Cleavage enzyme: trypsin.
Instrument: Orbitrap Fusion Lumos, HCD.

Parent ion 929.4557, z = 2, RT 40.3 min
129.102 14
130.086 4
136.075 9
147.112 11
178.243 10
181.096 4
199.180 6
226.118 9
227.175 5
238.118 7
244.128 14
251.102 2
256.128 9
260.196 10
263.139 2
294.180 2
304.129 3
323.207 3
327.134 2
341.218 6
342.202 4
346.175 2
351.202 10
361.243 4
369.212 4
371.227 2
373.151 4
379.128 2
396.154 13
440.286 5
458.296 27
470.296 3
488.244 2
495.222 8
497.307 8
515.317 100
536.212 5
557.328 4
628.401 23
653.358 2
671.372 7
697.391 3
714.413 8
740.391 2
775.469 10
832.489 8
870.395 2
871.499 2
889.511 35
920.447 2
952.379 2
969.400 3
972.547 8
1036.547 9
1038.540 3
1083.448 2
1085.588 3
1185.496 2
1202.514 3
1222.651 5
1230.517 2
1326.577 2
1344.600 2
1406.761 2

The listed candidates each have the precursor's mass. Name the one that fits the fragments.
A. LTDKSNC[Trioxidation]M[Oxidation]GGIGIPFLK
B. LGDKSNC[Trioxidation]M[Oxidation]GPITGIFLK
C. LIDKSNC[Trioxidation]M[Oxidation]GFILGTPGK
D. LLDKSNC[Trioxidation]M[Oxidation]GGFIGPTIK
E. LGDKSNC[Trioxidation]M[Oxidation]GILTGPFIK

The answer is D. Match counts for b and y ions: 3 for A, 2 for B, 10 for C, 18 for D and 4 for E.

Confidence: good, 90%
Assigned peaks:
y(1)-H2O: 129.102
y(1)-NH3: 130.086
y(1): 147.112
a(2): 199.180
b(2): 227.175
GPT-H2O internal: 238.118
DK internal: 244.128
GPT internal: 256.128
y(2): 260.196
b(3): 342.202
y(3): 361.243
IGPT internal: 369.212
y(4)-H2O: 440.286
y(4): 458.296
b(4): 470.296
y(5)-H2O: 497.307
y(5): 515.317
b(5): 557.328
y(6): 628.401
b(6)-H2O: 653.358
b(6): 671.372
y(7): 775.469
y(8): 832.489
y(9)-H2O: 871.499
y(9): 889.511
parent-H2O(2+): 920.447
b(8)-NH3: 952.379
b(8): 969.400
y(10)-CH4SO: 972.547
y(10): 1036.547
b(10): 1083.448
a(11): 1202.514
b(11): 1230.517
b(12)-NH3: 1326.577